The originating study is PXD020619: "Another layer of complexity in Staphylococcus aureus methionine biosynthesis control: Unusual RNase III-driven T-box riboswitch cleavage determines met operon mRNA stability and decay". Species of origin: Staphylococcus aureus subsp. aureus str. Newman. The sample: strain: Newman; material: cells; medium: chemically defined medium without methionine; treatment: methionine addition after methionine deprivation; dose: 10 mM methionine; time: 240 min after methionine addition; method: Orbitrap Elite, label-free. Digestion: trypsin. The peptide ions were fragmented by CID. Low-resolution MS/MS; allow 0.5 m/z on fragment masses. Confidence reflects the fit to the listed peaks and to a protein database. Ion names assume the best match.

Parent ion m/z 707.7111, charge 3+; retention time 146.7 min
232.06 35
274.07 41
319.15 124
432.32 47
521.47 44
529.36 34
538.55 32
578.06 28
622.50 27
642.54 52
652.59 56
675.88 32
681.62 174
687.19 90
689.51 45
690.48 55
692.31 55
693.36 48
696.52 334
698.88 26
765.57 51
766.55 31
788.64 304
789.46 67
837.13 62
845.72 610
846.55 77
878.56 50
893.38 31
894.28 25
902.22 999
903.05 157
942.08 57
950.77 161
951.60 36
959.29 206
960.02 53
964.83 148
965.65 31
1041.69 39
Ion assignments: 538.55 -> y4, 652.59 -> y5 +N, 765.57 -> y6 +L, 878.56 -> y7 +I, 1041.69 -> y8 +Y, 578.06 -> y9++ +I, 642.54 -> y10++ +E, 788.64 -> y12++ +YE, 845.72 -> y13++ +N, 902.22 -> y14++ +L, 959.29 -> y15++ +N, 319.15 -> b2 +[Carbamidomethyl]-FN, 432.32 -> b3 +L, 622.50 -> b9++, 529.36 -> b4-NH3, 692.31 -> b5-NH3, 766.55 -> y6 13C
Candidates: {"[Carbamidomethyl]-FNLNYEEIYILNHILR": "moderate"}
Neutral mass: 2120.111 Da